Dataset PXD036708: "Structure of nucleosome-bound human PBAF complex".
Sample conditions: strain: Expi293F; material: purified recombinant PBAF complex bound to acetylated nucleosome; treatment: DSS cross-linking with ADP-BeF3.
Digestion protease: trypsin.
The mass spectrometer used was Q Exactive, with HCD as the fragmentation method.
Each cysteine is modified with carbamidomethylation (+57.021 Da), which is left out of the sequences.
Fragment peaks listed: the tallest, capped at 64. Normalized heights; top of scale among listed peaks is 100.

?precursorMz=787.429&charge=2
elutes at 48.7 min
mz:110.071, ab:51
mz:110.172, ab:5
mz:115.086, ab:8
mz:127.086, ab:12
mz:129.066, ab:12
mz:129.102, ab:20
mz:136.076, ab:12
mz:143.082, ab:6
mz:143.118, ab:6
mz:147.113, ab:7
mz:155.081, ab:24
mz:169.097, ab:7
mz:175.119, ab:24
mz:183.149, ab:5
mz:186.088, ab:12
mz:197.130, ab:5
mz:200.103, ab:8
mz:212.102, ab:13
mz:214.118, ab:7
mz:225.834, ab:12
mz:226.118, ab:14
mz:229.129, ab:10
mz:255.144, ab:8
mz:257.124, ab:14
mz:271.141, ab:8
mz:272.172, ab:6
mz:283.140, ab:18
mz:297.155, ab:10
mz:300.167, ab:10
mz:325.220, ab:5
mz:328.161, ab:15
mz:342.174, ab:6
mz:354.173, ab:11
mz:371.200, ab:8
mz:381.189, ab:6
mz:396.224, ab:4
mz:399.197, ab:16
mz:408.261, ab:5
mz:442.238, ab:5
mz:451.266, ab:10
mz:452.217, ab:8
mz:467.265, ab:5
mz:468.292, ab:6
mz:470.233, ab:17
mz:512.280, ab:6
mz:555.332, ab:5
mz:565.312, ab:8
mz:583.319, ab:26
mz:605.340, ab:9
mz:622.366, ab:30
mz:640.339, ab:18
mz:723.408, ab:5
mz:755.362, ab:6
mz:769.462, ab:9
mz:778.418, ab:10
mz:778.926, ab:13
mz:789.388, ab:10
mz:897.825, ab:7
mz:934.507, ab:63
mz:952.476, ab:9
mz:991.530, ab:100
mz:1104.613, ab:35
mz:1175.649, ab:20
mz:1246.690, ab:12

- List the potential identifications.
  GAGAAAALGPGGTPGPPVR
Chance of being right: 90%

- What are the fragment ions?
  internal-AA-CO = 115.09, internal-GP-CO = 127.09, b2 = 129.07, internal-AA = 143.08, internal-GP = 155.08, y1 = 175.12, b3 = 186.09, internal-PV = 197.13, internal-AGA = 200.10, internal-GPG = 212.10, internal-AAA = 214.12, a4 = 229.13, b4 = 257.12, internal-AGAA = 271.14, a5 = 300.17, b5 = 328.16, a6 = 371.20, b6-H2O = 381.19, b6 = 399.20, a7 = 442.24, y4-NH3 = 451.27, y4 = 468.29, b7 = 470.23, b8-H2O = 565.31, b8 = 583.32, y6-NH3 = 605.34, y6 = 622.37, b9 = 640.34, y7 = 723.41, p-H2O++ = 778.42, p-H2O++ iso1 = 778.93, y10 = 934.51, b13 = 952.48, y11 = 991.53, y12 = 1104.61, y13 = 1175.65, y14 = 1246.69

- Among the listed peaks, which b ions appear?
  b2, b3, b4, b5, b6, b7, b8, b9 and b13.